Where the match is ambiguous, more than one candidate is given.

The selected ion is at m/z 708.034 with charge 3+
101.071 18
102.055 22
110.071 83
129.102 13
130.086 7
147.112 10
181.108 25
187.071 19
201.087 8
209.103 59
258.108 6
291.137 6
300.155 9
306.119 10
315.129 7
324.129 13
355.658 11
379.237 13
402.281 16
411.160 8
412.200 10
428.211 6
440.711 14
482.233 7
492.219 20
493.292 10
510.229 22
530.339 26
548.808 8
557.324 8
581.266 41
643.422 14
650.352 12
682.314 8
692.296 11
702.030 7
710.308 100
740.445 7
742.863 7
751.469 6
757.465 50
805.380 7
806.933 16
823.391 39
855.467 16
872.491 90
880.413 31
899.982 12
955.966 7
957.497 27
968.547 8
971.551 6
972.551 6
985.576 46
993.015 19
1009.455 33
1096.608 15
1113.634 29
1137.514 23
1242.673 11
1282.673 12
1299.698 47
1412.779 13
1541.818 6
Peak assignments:
- 710.31: b7
- 872.49: y7
- 110.07: H immonium
- 209.10: b2
- 757.47: y6
- 1299.70: y11
- 985.58: y8
- 581.27: b6
- 823.39: b8
- 1009.46: b10
- 880.41: b9
- 1113.63: y9
- 957.50: y17²⁺
- 530.34: y4
- 181.11: a2
- 1137.51: b11
- 102.06: E immonium
- 510.23: b5
- 492.22: b5-H2O
- 993.02: y18²⁺
- 187.07: int AD
- 101.07: Q immonium
- 806.93: y14²⁺
- 402.28: y3
- 855.47: y7-NH3
- 1096.61: y9-NH3
- 643.42: y5
- 440.71: b9²⁺
- 129.10: y1-H2O
- 379.24: y6²⁺
- 324.13: b3
- 1412.78: y12
- 650.35: y11²⁺
- 1282.67: y11-NH3
- 899.98: y16²⁺
- 1242.67: y10
- 355.66: b7²⁺
- 692.30: b7-H2O
- 147.11: y1
- 412.20: b8²⁺
- 306.12: b3-H2O
- 493.29: y8²⁺
- 300.16: int VAE
- 201.09: int AE
- 968.55: y8-NH3
- 411.16: b4
- 548.81: y9-NH3²⁺
- 682.31: a7
- 557.32: y9²⁺
- 315.13: int GEQ
- 740.45: y6-NH3
- 702.03: precursor-H2O³⁺
- 805.38: b8-H2O
- 130.09: y1-NH3
- 482.23: a5
- 291.14: b6²⁺
- 1541.82: y13
- 258.11: int EQ
- 428.21: int LGEQ
Call: HADSVAELGEQIDNLQRVK (99%)
Modified residues: none | Elemental formula: C89H148N28O32 | Calculated mass: 2121.0814 Da | Intensity explained: 97% | Cleavages seen: 17 of 18 | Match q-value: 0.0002 | Order taken from the database: R17-V18

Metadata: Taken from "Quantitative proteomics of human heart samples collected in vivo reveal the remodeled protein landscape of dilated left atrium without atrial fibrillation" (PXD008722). Species sampled: Homo sapiens. Recorded for this sample: material: right atrium biopsy; clinical group: mitral valve regurgitation; fraction: 12. Proteins were cut into peptides with trypsin. Acquisition: HCD on Q Exactive.